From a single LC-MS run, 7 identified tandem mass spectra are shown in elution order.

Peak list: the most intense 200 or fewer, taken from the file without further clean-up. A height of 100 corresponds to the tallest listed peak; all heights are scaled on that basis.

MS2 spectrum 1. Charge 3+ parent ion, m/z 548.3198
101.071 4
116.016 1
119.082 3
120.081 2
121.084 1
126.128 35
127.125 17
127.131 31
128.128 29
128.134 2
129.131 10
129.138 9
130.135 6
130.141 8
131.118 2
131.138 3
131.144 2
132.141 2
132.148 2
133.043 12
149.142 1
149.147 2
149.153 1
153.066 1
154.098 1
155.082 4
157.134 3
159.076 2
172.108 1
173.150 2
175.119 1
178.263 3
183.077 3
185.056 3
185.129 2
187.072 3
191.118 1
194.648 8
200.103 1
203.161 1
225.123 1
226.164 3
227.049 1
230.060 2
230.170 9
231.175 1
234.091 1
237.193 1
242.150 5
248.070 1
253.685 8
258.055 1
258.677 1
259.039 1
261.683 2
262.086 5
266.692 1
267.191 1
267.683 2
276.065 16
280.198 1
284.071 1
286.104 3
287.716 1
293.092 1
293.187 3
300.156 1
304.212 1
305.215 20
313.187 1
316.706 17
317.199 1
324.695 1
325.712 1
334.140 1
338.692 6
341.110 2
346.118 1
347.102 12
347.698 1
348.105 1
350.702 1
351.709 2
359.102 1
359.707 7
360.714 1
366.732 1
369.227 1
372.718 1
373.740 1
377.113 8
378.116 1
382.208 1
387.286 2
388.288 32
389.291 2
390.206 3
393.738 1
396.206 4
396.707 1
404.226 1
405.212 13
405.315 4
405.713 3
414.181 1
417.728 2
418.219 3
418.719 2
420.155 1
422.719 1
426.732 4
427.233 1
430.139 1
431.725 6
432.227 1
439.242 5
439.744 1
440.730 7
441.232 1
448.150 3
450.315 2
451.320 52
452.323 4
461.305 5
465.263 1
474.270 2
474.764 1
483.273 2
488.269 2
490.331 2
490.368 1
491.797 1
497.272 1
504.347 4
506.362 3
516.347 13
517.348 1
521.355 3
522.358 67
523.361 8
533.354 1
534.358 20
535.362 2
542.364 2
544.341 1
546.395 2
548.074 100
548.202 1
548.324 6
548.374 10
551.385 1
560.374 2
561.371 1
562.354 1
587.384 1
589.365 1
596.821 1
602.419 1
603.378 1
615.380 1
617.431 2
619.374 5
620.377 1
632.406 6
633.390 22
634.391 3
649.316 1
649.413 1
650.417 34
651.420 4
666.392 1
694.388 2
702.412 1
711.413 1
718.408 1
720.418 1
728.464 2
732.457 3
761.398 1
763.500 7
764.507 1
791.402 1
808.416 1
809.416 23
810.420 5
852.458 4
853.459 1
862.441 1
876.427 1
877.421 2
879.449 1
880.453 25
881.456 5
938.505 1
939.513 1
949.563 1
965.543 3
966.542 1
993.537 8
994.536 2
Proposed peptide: K[TMTpro]TC[Carbamidomethyl]DALQAK[TMTpro]
Confidence: good, 90%
Theoretical neutral mass: 1641.9369 Da; Matched intensity: 65%; Protein: NAD(P) transhydrogenase, mitochondrial (Nnt, Q61941)
Fragment ions:
522.358 y2
451.320 y1
126.128 tag reporter
650.417 y3
127.131 tag reporter
128.128 tag reporter
880.453 b5
809.416 b4
633.390 y3-NH3
534.358 b2
305.215 whole tag
127.125 tag reporter
276.065 internal-C[Carbamidomethyl]D
405.212 b4 2+
516.347 b2-H2O
347.102 internal-C[Carbamidomethyl]DA
133.043 C(cam) immonium
129.131 tag reporter
129.138 tag reporter
993.537 b6
130.141 tag reporter
523.361 y2 isotope
377.113 internal-TC[Carbamidomethyl]D
440.730 b5 2+
763.500 y4
632.406 y3-H2O
548.324 precursor 3+
130.135 tag reporter
338.692 b3-H2O 2+
431.725 b5-H2O 2+
881.456 b5 isotope
810.420 b4 isotope
262.086 internal-TC[Carbamidomethyl]
242.150 internal-LQ
452.323 y1 isotope
852.458 a5
396.206 b4-H2O 2+
405.315 a1
651.420 y3 isotope
504.347 y2-H2O
101.071 Q immonium
965.543 a6
226.164 y1 2+
157.134 internal-AL-CO
131.138 tag reporter
187.072 internal-DA
506.362 a2
405.713 b4 2+ isotope
448.150 internal-TC[Carbamidomethyl]DA
634.391 y3-NH3 isotope
132.148 tag reporter
694.388 b3
261.683 y2 2+
994.536 b6 isotope
488.269 b6-H2O 2+
535.362 b2 isotope
267.683 b2 2+
131.144 tag reporter
159.076 internal-DA-CO
185.129 internal-AL
132.141 tag reporter
128.134 tag reporter
234.091 internal-TC[Carbamidomethyl]-CO
172.108 internal-QA-CO
317.199 y3-NH3 2+
517.348 b2-H2O isotope
347.698 b3 2+
248.070 internal-C[Carbamidomethyl]D-CO
359.102 internal-TC[Carbamidomethyl]D-H2O
258.677 b2-H2O 2+
497.272 b6 2+
764.507 y4 isotope
441.232 b5 2+ isotope
966.542 a6 isotope
200.103 internal-QA
791.402 b4-H2O
313.187 internal-ALQ
300.156 internal-DAL
949.563 y6
348.105 internal-C[Carbamidomethyl]DA isotope
432.227 b5-H2O 2+ isotope
862.441 b5-H2O
325.712 y3 2+
666.392 a3
378.116 internal-TC[Carbamidomethyl]D isotope
853.459 a5 isotope
373.740 y4-NH3 2+
596.821 b8 2+
396.707 b4-H2O 2+ isotope

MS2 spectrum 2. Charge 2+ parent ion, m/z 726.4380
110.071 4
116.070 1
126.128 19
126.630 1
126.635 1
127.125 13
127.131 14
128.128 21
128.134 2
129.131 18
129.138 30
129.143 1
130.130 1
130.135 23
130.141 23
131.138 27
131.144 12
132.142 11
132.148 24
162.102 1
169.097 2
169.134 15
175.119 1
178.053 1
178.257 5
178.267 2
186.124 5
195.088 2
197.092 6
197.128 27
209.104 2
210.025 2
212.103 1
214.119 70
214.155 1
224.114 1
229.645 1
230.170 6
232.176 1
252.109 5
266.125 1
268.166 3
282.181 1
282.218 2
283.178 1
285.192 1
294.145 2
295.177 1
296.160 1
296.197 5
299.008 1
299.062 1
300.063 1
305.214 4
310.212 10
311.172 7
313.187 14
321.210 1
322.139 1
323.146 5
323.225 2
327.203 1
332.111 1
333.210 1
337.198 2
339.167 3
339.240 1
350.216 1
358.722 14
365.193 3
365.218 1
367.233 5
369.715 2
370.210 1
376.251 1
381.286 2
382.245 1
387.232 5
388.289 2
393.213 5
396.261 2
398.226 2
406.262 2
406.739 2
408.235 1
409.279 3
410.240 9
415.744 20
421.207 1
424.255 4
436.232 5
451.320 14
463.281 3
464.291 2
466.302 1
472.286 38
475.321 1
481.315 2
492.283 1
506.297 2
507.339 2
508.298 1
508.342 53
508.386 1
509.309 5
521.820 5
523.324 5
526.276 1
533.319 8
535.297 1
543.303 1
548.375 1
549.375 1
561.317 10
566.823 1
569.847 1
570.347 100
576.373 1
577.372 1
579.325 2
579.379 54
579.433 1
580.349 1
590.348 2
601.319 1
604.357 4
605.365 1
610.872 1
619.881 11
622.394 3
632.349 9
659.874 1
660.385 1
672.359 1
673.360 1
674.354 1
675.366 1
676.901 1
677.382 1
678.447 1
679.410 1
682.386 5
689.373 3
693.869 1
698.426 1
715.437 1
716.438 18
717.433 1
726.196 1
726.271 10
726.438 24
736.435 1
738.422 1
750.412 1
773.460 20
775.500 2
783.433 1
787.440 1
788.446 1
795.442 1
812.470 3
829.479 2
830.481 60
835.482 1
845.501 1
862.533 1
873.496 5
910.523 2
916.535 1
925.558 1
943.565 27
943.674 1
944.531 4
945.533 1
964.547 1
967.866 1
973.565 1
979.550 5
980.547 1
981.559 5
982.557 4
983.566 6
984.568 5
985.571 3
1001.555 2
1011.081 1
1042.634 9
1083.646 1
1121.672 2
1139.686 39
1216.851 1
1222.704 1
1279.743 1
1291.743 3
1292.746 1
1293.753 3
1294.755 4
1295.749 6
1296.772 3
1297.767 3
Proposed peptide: VNVPVIGGHAGK[TMTpro]
Confidence: firm, 99%
Theoretical neutral mass: 1450.8581 Da; Matched intensity: 78%; Protein: Malate dehydrogenase, mitochondrial (Mdh2, P08249)
Fragment ions:
570.347 y9 2+
214.119 b2
830.481 y6
579.379 y3
508.342 y2
1139.686 y9
472.286 y7 2+
129.138 tag reporter
197.128 internal-VP
943.565 y7
131.138 tag reporter
726.438 precursor 2+
132.148 tag reporter
130.135 tag reporter
130.141 tag reporter
128.128 tag reporter
415.744 y6 2+
773.460 y5
126.128 tag reporter
129.131 tag reporter
716.438 y4
169.134 internal-VP-CO
127.131 tag reporter
451.320 y1
313.187 b3
127.125 tag reporter
131.144 tag reporter
132.142 tag reporter
619.881 y10 2+
310.212 internal-PVI
561.317 internal-PVIGGH
410.240 b4
1042.634 y8
311.172 internal-NVP
197.092 b2-NH3
393.213 b4-NH3
367.233 internal-PVIG
509.309 b5
252.109 internal-GGH
186.124 a2
296.197 internal-VPV
323.146 internal-GGHA
521.820 y8 2+
873.496 b9
944.531 b10
110.071 H immonium
424.255 internal-PVIGG
305.214 whole tag
365.193 internal-IGGH
409.279 internal-VPVI
622.394 b6
481.315 a5
195.088 internal-GH
209.104 internal-HA
1001.555 b11
128.134 tag reporter
845.501 a9
679.410 b7
676.901 y11 2+
736.435 b8
130.130 tag reporter
492.283 b5-NH3
266.125 internal-GHA
285.192 a3
382.245 a4
916.535 a10
327.203 internal-VIGG
295.177 b3-H2O
129.143 tag reporter
698.426 y4-H2O
945.533 b10 isotope
296.160 b3-NH3

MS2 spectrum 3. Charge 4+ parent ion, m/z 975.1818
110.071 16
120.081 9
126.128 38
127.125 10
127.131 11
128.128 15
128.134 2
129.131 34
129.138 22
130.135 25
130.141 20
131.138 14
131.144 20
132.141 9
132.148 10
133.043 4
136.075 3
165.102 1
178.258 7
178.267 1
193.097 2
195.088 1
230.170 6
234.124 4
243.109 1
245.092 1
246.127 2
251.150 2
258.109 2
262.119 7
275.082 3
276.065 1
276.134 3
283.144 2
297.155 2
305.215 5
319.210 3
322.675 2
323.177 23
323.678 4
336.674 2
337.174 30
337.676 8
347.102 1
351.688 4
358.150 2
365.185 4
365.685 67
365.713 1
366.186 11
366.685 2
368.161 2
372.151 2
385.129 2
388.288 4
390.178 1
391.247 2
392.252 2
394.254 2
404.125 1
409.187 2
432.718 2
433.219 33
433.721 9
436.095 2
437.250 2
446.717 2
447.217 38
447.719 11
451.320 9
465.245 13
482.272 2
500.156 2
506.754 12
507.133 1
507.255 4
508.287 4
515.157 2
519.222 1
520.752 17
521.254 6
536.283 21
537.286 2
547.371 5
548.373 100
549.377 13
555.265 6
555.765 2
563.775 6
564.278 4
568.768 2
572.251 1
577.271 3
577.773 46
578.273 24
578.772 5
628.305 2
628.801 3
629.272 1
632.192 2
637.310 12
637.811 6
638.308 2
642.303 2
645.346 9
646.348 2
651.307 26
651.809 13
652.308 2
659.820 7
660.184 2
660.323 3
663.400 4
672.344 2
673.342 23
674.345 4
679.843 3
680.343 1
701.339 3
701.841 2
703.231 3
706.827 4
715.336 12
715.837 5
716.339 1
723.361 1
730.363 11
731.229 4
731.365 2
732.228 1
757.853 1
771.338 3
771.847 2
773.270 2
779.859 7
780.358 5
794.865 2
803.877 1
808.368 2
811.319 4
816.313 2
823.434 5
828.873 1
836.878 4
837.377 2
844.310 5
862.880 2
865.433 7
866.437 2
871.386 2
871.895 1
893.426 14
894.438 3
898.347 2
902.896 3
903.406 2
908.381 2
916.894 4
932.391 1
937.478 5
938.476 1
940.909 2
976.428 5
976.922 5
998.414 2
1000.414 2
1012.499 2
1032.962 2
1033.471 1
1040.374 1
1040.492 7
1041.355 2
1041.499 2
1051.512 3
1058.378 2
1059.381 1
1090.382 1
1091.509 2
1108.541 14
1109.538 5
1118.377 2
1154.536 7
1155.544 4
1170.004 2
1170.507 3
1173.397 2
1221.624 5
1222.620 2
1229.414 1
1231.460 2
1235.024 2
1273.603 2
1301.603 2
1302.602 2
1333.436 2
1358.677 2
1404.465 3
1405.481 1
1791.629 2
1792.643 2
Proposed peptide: [TMTpro]-C[Carbamidomethyl]AHGYFNFQEGGC[Carbamidomethyl]IAC[Carbamidomethyl]DC[Carbamidomethyl]SHLGNNC[Carbamidomethyl]DPK[TMTpro] selected as M+1
Confidence: firm, 99%
Theoretical neutral mass: 3895.6879 Da; Matched intensity: 77%; Protein: Laminin subunit alpha-2 (Lama2, Q60675)
Fragment ions:
548.373 y2
365.685 b4 2+
577.773 b7 2+
447.217 b5 2+
126.128 tag reporter
129.131 tag reporter
337.174 b3 2+
651.307 b8 2+
130.135 tag reporter
578.273 b7 2+ isotope
673.342 b3
129.138 tag reporter
536.283 b2
130.141 tag reporter
131.144 tag reporter
520.752 b6 2+
110.071 H immonium
128.128 tag reporter
131.138 tag reporter
1108.541 y7
893.426 b5
465.245 b1
549.377 y2 isotope
651.809 b8 2+ isotope
715.336 b9 2+
447.719 b5 2+ isotope
127.131 tag reporter
366.186 b4 2+ isotope
730.363 b4
127.125 tag reporter
132.148 tag reporter
132.141 tag reporter
451.320 y1
120.081 F immonium
645.346 a3
337.676 b3 2+ isotope
779.859 b10 2+
262.119 internal-FN
1154.536 b7
1040.492 b6
865.433 a5
521.254 b6 2+ isotope
715.837 b9 2+ isotope
1109.538 y7 isotope
305.215 whole tag
1221.624 y8
578.772 b7 2+ 2nd isotope
780.358 b10 2+ isotope
937.478 y5
823.434 y4
916.894 b13 2+
1155.544 b7 isotope
133.043 C(cam) immonium
508.287 a2
836.878 b12 2+
663.400 y3
706.827 b9-NH3 2+
674.345 b3 isotope
234.124 internal-FN-CO
275.082 internal-NC[Carbamidomethyl]
771.338 b10-NH3 2+
276.134 internal-FQ
1170.507 y18 2+ isotope
136.075 Y immonium
1051.512 y6
679.843 y9 2+
409.187 internal-FNF
1301.603 b8
1091.509 y7-NH3
1012.499 a6
731.365 b4 isotope
368.161 internal-GYF
652.308 b8 2+ 2nd isotope
372.151 internal-QEGG
568.768 b7-H2O 2+
808.368 b11 2+
537.286 b2 isotope
642.303 b8-H2O 2+
794.865 y11-NH3 2+
940.909 y13 2+
128.134 tag reporter
866.437 a5 isotope
1170.004 y18 2+
436.095 internal-C[Carbamidomethyl]DC[Carbamidomethyl]
258.109 internal-QE
366.685 b4 2+ 2nd isotope
1222.620 y8 isotope
1041.499 b6 isotope
1302.602 b8 isotope
837.377 b12 2+ isotope
251.150 internal-HL
1358.677 y9
500.156 internal-DC[Carbamidomethyl]SH
1032.962 y15 2+
358.150 internal-HGY
908.381 b13-NH3 2+
646.348 a3 isotope
437.250 a1
385.129 internal-C[Carbamidomethyl]SH
404.125 internal-EGGC[Carbamidomethyl]
723.361 y10 2+
347.102 internal-AC[Carbamidomethyl]D
276.065 internal-C[Carbamidomethyl]D
390.178 internal-NFQ
1033.471 y15 2+ isotope
932.391 y13-NH3 2+
938.476 y5 isotope
716.339 b9 2+ 2nd isotope
195.088 internal-HG
680.343 y9 2+ isotope
519.222 internal-NFQE
507.133 internal-AC[Carbamidomethyl]DC[Carbamidomethyl]
572.251 internal-YFNF

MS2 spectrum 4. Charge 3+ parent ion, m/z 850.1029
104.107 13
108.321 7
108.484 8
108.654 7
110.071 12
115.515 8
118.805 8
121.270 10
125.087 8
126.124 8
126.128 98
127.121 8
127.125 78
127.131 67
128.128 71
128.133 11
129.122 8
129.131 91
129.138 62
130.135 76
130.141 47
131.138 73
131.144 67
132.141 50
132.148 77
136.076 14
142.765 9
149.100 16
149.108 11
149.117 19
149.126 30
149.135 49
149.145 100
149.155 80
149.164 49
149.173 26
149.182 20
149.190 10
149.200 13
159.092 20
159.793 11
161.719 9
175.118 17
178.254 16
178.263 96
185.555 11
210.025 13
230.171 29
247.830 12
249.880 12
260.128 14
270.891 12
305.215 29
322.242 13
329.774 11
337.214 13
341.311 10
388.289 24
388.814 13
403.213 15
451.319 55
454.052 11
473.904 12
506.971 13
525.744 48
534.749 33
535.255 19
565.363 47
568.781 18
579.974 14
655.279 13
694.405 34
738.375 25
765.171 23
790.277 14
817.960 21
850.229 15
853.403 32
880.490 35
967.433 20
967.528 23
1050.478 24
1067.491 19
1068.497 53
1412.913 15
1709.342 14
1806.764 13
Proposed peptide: [TMTpro]-W[Dioxidation]NTDNTLGTEISWENK[TMTpro]
Confidence: good, 85%
Theoretical neutral mass: 2547.2738 Da; Matched intensity: 52%; Protein: Non-selective voltage-gated ion channel VDAC3 (Vdac3, Q60931)
Fragment ions:
126.128 tag reporter
129.131 tag reporter
127.125 tag reporter
132.148 tag reporter
130.135 tag reporter
131.138 tag reporter
128.128 tag reporter
131.144 tag reporter
127.131 tag reporter
129.138 tag reporter
451.319 y1
1068.497 b6
132.141 tag reporter
130.141 tag reporter
565.363 y2
880.490 y4
694.405 y3
853.403 b4
305.215 whole tag
738.375 b3
1050.478 b6-H2O
967.528 y5
159.092 W immonium
967.433 b5
128.133 tag reporter
126.124 tag reporter
127.121 tag reporter

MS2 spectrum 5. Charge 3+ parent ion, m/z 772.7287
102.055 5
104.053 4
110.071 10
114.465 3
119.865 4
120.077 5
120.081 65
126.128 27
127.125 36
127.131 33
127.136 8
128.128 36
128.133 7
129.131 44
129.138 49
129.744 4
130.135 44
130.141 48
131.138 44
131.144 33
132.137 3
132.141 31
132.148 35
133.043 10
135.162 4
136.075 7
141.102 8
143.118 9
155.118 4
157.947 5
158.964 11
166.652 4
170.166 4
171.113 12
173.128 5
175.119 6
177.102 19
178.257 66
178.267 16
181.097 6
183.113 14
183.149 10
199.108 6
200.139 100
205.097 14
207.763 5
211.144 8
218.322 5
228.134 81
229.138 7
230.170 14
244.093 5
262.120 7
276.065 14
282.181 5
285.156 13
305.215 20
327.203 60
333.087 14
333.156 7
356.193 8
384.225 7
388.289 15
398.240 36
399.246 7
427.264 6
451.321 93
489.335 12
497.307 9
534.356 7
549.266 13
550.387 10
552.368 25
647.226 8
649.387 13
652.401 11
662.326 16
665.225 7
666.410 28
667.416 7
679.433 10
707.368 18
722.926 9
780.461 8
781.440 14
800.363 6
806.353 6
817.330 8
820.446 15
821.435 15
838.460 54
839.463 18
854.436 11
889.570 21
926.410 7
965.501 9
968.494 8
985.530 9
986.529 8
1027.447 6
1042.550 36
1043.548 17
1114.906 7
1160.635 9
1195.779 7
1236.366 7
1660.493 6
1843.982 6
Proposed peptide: NIVAVGAGFC[Carbamidomethyl]DGLGFGDNTK[TMTpro]
Confidence: firm, 99%
Theoretical neutral mass: 2315.1541 Da; Matched intensity: 72%; Protein: Glycerol-3-phosphate dehydrogenase [NAD(+)], cytoplasmic (Gpd1, P13707)
Fragment ions:
200.139 a2
451.321 y1
228.134 b2
120.081 F immonium
327.203 b3
838.460 y5
129.138 tag reporter
130.141 tag reporter
130.135 tag reporter
129.131 tag reporter
131.138 tag reporter
1042.550 y7
398.240 b4
128.128 tag reporter
127.125 tag reporter
132.148 tag reporter
127.131 tag reporter
131.144 tag reporter
132.141 tag reporter
666.410 y3
126.128 tag reporter
552.368 y2
305.215 whole tag
177.102 internal-GF-CO
839.463 y5 isotope
1043.548 y7 isotope
821.435 y5-NH3
820.446 y5-H2O
333.087 internal-C[Carbamidomethyl]DG
205.097 internal-GF
276.065 internal-C[Carbamidomethyl]D
781.440 y4
649.387 y3-NH3
285.156 internal-VGAG
171.113 internal-VA
133.043 C(cam) immonium
985.530 y6
497.307 b5
143.118 internal-VA-CO
968.494 y6-NH3
127.136 tag reporter
986.529 y6 isotope
229.138 b2 isotope
667.416 y3 isotope
128.133 tag reporter
399.246 b4 isotope
534.356 y2-H2O
333.156 internal-GAGF
262.120 internal-GFG
135.162 tag reporter
132.137 tag reporter

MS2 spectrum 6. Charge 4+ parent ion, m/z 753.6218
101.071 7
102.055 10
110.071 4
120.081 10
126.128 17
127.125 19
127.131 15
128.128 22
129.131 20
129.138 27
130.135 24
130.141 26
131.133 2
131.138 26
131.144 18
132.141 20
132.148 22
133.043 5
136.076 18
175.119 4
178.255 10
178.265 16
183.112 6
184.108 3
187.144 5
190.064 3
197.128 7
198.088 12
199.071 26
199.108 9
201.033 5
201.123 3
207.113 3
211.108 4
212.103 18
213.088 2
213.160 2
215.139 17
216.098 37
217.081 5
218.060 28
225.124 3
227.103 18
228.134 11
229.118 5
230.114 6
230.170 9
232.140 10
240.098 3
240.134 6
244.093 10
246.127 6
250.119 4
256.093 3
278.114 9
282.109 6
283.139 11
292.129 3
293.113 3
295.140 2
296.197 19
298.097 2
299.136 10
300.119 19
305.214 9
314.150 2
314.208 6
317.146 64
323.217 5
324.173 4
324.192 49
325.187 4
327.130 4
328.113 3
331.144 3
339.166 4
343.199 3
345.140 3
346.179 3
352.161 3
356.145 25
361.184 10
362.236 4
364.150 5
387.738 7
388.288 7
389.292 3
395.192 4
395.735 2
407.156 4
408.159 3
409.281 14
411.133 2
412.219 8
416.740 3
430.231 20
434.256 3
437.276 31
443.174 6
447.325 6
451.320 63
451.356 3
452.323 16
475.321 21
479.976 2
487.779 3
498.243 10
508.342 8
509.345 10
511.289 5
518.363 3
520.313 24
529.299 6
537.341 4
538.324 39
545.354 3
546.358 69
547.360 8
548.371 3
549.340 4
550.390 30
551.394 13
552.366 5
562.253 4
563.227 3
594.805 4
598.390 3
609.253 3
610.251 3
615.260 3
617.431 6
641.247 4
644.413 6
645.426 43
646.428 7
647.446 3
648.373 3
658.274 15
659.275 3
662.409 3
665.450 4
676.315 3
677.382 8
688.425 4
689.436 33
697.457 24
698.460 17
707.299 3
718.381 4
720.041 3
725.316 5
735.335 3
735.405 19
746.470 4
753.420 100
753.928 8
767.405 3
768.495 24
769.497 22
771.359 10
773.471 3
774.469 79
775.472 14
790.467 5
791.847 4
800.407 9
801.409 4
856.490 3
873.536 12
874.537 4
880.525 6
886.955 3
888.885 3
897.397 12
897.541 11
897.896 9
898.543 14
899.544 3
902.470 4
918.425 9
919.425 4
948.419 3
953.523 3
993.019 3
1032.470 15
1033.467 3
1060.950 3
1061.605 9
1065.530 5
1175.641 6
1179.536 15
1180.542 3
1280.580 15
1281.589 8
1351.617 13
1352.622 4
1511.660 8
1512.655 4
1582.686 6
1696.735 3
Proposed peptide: [TMTpro]-GIAVEVQDTPNAC[Carbamidomethyl]ATFNFLC[Carbamidomethyl]HEGR selected as M+1
Confidence: firm, 99%
Theoretical neutral mass: 3009.4398 Da; Matched intensity: 38%; Protein: NADH dehydrogenase [ubiquinone] 1 alpha subcomplex assembly factor 3 (Ndufaf3, Q9JKL4)
Fragment ions:
774.469 b5
546.358 b3
645.426 b4
129.138 tag reporter
131.138 tag reporter
130.141 tag reporter
130.135 tag reporter
132.148 tag reporter
128.128 tag reporter
475.321 b2
132.141 tag reporter
129.131 tag reporter
127.125 tag reporter
131.144 tag reporter
126.128 tag reporter
658.274 y5
1280.580 y10
127.131 tag reporter
1032.470 y8
1179.536 y9
775.472 b5 isotope
1351.617 y11
897.397 y15 2+
873.536 b6
283.139 internal-PNA
771.359 y6
120.081 F immonium
232.140 y2
102.055 E immonium
498.243 y4
361.184 y3
305.214 whole tag
897.896 y15 2+ isotope
918.425 y7
1511.660 y12
1281.589 y10 isotope
547.360 b3 isotope
101.071 Q immonium
646.428 b4 isotope
447.325 a2
617.431 a4
443.174 internal-PNAC[Carbamidomethyl]
1582.686 y13
133.043 C(cam) immonium
919.425 y7 isotope
362.236 b1
1512.655 y12 isotope
110.071 H immonium
791.847 y13 2+
175.119 y1
327.130 internal-QDT-H2O
746.470 a5
874.537 b6 isotope
641.247 y5-NH3
1352.622 y11 isotope
1180.542 y9 isotope
518.363 a3
1060.950 y18-NH3 2+
1033.467 y8 isotope
615.260 internal-PNAC[Carbamidomethyl]AT
888.885 y15-NH3 2+
345.140 internal-QDT
659.275 y5 isotope
1696.735 y14
676.315 y11 2+
131.133 tag reporter

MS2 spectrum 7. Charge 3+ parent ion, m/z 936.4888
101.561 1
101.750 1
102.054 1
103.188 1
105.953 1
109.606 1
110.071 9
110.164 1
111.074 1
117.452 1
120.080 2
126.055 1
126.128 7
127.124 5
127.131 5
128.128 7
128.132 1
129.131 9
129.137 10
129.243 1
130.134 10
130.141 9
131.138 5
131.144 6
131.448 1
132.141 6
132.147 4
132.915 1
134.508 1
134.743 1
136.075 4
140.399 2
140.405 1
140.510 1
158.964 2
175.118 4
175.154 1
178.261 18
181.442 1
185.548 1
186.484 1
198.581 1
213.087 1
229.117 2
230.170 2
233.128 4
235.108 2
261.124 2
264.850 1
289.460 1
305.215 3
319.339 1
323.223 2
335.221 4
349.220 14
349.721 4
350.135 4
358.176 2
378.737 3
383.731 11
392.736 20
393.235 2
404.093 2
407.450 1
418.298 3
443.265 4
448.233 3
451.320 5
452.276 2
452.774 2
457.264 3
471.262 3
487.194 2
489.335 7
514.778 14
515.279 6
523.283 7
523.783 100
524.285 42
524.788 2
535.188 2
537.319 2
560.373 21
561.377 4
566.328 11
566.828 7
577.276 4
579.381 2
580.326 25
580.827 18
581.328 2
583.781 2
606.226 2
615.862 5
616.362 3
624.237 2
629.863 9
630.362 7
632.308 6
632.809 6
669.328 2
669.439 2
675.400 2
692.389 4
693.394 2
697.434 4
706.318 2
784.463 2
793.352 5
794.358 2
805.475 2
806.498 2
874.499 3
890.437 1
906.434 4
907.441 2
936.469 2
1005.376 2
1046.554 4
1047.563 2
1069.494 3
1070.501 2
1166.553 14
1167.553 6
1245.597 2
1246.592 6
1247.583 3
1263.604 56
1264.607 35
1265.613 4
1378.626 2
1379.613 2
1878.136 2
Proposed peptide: [TMTpro]-IAAHSFDLVVADPPYLSEEC[Carbamidomethyl]LR selected as M+1
Confidence: firm, 99%
Theoretical neutral mass: 2805.4332 Da; Matched intensity: 81%; Protein: EEF1A lysine methyltransferase 1 (Eef1akmt1, Q9CY45)
Fragment ions:
523.783 b7 2+
1263.604 y10
524.285 b7 2+ isotope
1264.607 y10 isotope
580.326 b8 2+
560.373 b3
392.736 b5 2+
580.827 b8 2+ isotope
514.778 b7-H2O 2+
349.220 b4 2+
1166.553 y9
383.731 b5-H2O 2+
129.137 tag reporter
130.134 tag reporter
129.131 tag reporter
130.141 tag reporter
110.071 H immonium
629.863 b9 2+
128.128 tag reporter
126.128 tag reporter
630.362 b9 2+ isotope
489.335 b2
132.141 tag reporter
632.308 y10 2+
1167.553 y9 isotope
515.279 b7-H2O 2+ isotope
1246.592 y10-H2O isotope
632.809 y10 2+ isotope
131.144 tag reporter
793.352 y6
127.131 tag reporter
127.124 tag reporter
131.138 tag reporter
1265.613 y10 2nd isotope
697.434 b4
132.147 tag reporter
561.377 b3 isotope
577.276 y4
350.135 internal-SFD
233.128 internal-PY-CO
1046.554 b7
136.075 Y immonium
349.721 b4 2+ isotope
175.118 y1
906.434 y7
418.298 b1
448.233 y3
457.264 b6-H2O 2+
305.215 whole tag
471.262 internal-PPYL
1069.494 y8
669.439 a4
358.176 internal-PPY
487.194 internal-HSFD
794.358 y6 isotope
393.235 b5 2+ isotope
524.788 b7 2+ 2nd isotope
1245.597 y10-H2O
1070.501 y8 isotope
784.463 b5
583.781 y9 2+
581.328 b8 2+ 2nd isotope
1047.563 b7 isotope
1378.626 y11
235.108 internal-SF
261.124 internal-PY
120.080 F immonium
229.117 internal-DL
907.441 y7 isotope
706.318 y5
213.087 internal-DP
128.132 tag reporter
111.074 H immonium isotope
102.054 E immonium

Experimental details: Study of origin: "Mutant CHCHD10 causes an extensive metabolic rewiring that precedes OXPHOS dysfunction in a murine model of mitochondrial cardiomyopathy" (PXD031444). Biological source: Mus musculus. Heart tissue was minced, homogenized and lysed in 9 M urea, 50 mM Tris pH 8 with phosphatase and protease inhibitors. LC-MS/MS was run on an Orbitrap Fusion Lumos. The sample: material: heart. The peptides result from digestion with trypsin. Acquisition details: instrument Orbitrap Fusion Lumos, fragmentation HCD.